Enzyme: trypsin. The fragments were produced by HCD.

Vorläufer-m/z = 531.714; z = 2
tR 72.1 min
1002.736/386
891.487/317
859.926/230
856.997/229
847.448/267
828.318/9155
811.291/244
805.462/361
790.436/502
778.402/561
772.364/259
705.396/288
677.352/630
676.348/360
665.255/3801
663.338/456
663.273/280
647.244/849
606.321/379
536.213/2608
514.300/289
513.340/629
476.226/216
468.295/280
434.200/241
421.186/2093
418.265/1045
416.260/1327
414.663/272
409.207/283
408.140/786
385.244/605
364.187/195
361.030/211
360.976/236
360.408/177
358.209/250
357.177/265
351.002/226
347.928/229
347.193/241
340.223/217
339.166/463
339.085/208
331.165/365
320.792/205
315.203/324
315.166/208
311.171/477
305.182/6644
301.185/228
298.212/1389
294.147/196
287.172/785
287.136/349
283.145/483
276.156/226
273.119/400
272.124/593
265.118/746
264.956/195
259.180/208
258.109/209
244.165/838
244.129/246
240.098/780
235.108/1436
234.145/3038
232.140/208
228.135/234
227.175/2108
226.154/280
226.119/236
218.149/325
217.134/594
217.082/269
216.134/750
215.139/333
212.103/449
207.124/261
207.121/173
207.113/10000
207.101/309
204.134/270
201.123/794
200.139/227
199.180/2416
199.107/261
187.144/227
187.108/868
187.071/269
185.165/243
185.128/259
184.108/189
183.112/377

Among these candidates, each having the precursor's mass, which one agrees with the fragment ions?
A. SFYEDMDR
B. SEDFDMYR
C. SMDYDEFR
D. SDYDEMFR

Answer: A
How many b and y ions does each candidate match? 6 for A, 1 for B, 0 for C and 0 for D.

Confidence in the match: 99%
Annotation:
421.186,y3+
536.213,y4+
665.255,y5+
828.318,y6+
414.663,y6++
235.108,b2+
273.119,y2-NH3+
647.244,y5-H2O+
811.291,y6-NH3+
207.113,a2+
408.140,internal YED